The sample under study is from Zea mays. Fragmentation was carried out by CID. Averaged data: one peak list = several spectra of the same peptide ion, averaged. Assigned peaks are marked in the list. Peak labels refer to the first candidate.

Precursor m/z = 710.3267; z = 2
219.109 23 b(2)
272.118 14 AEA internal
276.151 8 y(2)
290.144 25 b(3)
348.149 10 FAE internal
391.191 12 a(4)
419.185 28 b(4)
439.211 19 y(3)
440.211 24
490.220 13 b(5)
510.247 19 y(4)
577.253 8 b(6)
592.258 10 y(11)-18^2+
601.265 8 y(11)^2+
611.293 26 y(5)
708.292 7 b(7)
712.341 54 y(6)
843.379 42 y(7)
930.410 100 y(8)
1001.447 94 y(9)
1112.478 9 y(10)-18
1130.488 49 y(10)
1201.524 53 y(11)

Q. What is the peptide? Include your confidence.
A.
#1 AFAEASMTTAYEK, confident, 99%

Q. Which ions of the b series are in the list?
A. b2, b3, b4, b5, b6 and b7.

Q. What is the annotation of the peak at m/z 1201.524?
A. You are looking at y(11) at m/z 1201.524, which corresponds to the last 11 residues (AEASMTTAYEK), charge 1+.

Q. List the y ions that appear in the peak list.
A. y2, y3, y4, y5, y6, y7, y8, y9, y10 and y11.